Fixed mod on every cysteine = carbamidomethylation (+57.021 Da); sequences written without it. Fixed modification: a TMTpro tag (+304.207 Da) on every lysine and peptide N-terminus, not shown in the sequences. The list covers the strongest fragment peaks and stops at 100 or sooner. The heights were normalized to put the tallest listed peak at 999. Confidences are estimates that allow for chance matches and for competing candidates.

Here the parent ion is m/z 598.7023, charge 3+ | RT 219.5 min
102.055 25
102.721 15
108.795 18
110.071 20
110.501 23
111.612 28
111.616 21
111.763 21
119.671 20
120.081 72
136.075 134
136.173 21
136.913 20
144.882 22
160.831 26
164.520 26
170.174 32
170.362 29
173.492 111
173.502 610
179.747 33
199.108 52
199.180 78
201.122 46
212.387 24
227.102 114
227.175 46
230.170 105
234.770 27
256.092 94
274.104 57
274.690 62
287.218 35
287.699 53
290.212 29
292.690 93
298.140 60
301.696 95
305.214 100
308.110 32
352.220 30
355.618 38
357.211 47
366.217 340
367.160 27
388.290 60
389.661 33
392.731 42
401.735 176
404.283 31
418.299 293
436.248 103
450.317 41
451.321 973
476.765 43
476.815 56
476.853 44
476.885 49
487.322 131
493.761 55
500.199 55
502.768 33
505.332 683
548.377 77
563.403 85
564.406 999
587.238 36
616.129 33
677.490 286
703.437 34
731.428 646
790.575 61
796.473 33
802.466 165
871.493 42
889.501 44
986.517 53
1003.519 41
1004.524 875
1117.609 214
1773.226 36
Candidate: LSPEASDLIIK (prob. 99%)
PTMs: only the fixed ones | Matched intensity: 64% | Cleavages seen: 9 of 10 | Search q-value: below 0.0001 | Source protein: Serine/threonine-protein kinase LATS1 (Lats1, Q8BYR2) | Position in protein: 976-986 | Taxon: Mus musculus | Precursor neutral mass: 1793.085 Da
Marked peaks:
| m/z | ion |
|---|---|
| 102.055 | imm E |
| 199.108 | internal-PE-CO |
| 199.180 | internal-LI-CO |
| 227.102 | internal-PE |
| 227.175 | internal-LI |
| 256.092 | internal-ASD-H2O |
| 274.104 | internal-ASD |
| 298.140 | internal-PEA |
| 305.214 | tag ion |
| 418.299 | b1 |
| 451.321 | y1 |
| 487.322 | b2-H2O |
| 500.199 | internal-PEASD |
| 505.332 | b2 |
| 564.406 | y2 |
| 677.490 | y3 |
| 703.437 | a4 |
| 731.428 | b4 |
| 790.575 | y4 |
| 802.466 | b5 |
| 871.493 | b6-H2O |
| 889.501 | b6 |
| 986.517 | b7-H2O |
| 1004.524 | b7 |
| 1117.609 | b8 |

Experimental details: The sample analysed here came from Mus musculus. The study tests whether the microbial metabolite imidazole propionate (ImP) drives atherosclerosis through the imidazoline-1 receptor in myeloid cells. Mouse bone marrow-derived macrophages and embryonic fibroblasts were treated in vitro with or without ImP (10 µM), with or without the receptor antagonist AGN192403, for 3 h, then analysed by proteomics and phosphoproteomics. Peptides were produced with trypsin as the protease. Which instrument and fragmentation? Orbitrap Fusion and HCD.